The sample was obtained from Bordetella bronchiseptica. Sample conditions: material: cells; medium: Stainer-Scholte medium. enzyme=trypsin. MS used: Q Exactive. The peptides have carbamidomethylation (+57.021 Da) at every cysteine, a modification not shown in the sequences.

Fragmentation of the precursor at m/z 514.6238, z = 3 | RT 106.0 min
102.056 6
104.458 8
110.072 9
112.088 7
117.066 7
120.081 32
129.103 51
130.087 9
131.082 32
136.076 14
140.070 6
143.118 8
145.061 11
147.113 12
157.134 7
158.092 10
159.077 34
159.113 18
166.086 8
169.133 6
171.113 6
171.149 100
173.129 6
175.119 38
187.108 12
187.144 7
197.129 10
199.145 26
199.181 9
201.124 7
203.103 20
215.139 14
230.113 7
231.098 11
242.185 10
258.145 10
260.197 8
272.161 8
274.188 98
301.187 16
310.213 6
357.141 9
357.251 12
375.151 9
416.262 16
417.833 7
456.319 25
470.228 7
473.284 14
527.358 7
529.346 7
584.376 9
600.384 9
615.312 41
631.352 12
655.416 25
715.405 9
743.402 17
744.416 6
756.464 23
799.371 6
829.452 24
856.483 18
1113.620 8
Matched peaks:
ion	m/z
y1 +R	175.119
y2 +V	274.188
y5 +PED	615.312
y6 +K	743.402
y7 +L	856.483
y10 +SGI	1113.620
b2 +VV	199.145
y1-NH3	158.092
a2	171.149
int(SGI)	258.145
int(TESG)	375.151
int(KPED)	470.228
imm E	102.056
imm R-NH3	112.088
Top candidate: VVTESGILKPEDVR - 99%
Modifications: none; Explained intensity: 38%; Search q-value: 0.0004; Source protein: Indole-3-glycerol phosphate synthase (trpC, Q7WEK6); Taxon: Bordetella bronchiseptica; Observed mass: 1540.850 Da; Residues the ladder does not order: T3-E4, S5-I7, P10-D12